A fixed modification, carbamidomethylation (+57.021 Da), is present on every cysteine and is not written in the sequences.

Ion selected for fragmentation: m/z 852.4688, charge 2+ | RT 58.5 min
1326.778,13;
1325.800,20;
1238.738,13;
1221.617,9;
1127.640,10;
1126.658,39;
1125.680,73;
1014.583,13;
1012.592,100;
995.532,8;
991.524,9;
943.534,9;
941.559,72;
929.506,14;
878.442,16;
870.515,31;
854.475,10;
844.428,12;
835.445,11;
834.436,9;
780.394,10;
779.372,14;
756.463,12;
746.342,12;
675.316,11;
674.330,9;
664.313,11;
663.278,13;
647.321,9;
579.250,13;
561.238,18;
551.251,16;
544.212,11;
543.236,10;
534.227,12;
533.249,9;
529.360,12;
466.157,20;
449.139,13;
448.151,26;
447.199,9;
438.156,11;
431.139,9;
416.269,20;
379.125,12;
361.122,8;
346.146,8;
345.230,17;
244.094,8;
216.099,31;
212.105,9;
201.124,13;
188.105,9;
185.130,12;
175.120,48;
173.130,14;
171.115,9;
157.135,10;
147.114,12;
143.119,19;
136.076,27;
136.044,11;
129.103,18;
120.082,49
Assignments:
y1 +R: 175.12
y3 +GL: 345.23
y4 +A: 416.27
y7 +NLL: 756.46
y8 +N: 870.52
y9 +A: 941.56
y10 +A: 1012.59
y11 +L: 1125.68
y12 +L: 1238.74
y13 +S: 1325.80
b2 +NT: 216.10
b3 +M(diox): 379.13
b4 +S: 466.16
b5 +L: 579.25
b3-H2O: 361.12
b4-H2O: 448.15
b4-NH3: 449.14
b5-H2O: 561.24
b6-H2O: 674.33
b7-NH3: 746.34
a2: 188.11
a5: 551.25
int. GL-CO: 143.12
int. LA-CO: 157.14
int. GL: 171.12
int. SL-CO: 173.13
int. LA: 185.13
int. SL: 201.12
First choice: NTM(diox)SLLAANNLLAGLR
P(correct): 0.90
Elemental formula: C71H126N22O24S | Calculated mass: 1702.9036 Da | Precursor error: +11.4 ppm | Share of listed intensity explained: 58% | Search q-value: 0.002 | Source protein: Glyoxylate reductase/hydroxypyruvate reductase (GRHPR, Q9UBQ7) | Residues: 303-318 | Taxon: Homo sapiens | Order not shown by the fragments: N1-T2, N10-L12, G14-L15

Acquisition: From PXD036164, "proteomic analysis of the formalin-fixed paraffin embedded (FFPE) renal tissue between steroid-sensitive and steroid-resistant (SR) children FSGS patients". The sample was sourced from Homo sapiens. The proteins underwent trypsin digestion. MS2 spectra: HCD, acquired on Q Exactive HF.